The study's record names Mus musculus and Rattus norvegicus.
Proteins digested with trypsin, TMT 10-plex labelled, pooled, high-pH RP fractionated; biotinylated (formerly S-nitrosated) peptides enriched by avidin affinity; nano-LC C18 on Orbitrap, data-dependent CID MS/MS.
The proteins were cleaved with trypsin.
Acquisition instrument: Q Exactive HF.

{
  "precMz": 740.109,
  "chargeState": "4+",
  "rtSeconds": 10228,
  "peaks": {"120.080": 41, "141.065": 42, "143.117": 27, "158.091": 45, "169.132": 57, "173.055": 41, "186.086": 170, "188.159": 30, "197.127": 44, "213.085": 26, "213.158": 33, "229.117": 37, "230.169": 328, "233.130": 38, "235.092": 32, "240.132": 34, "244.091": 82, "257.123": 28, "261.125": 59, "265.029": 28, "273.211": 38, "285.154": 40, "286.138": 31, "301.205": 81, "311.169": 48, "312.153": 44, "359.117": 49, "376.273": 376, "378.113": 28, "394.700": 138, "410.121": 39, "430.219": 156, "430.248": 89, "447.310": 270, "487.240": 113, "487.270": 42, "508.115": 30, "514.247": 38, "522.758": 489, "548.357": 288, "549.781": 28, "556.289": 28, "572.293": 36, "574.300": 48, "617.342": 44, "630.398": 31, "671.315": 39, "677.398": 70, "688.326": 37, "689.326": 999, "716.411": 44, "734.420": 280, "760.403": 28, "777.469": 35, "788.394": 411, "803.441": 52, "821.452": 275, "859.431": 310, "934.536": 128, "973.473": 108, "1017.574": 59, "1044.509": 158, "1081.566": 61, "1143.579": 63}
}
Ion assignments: 376.273 -> y1; 447.310 -> y2; 548.357 -> y3; 677.398 -> y4; 734.420 -> y5; 821.452 -> y6; 934.536 -> y7; 1081.566 -> y8; 301.205 -> b1; 430.248 -> b2; 487.270 -> b3; 574.300 -> b4; 689.326 -> b5; 788.394 -> b6; 859.431 -> b7; 973.473 -> b8; 1044.509 -> b9; 1143.579 -> b10; 716.411 -> y5-H2O; 803.441 -> y6-H2O; 1017.574 -> y8-CH4SO; 556.289 -> b4-H2O; 671.315 -> b5-H2O; 273.211 -> a1; 760.403 -> a6; 158.091 -> int. AN-CO; 173.055 -> int. DG; 186.086 -> int. AN; 213.158 -> int. VL; 229.117 -> int. LD; 233.130 -> int. IM(ox)-CO; 244.091 -> int. DGA; 257.123 -> int. ANA; 261.125 -> int. IM(ox); 265.029 -> int. DC(mmts); 285.154 -> int. VAN; 286.138 -> int. DVA; 359.117 -> int. DGAD; 378.113 -> int. DC(mmts)I; 410.121 -> int. C(mmts)IM(ox); 230.169 -> whole tag
Top hit: (tmt)-AEGSDVANAVLDGADC(mmts)IM(ox)LSGETAK(tmt) [secure]
Modifications: a TMT 6/10/11-plex tag on the N-terminus, methylthio (MMTS) blocking on C16, oxidation on M18 and a TMT 6/10/11-plex tag on K25
Matched intensity: 77%
Backbone bonds with an ion: 18 of 24
Measured neutral mass: 2956.407 Da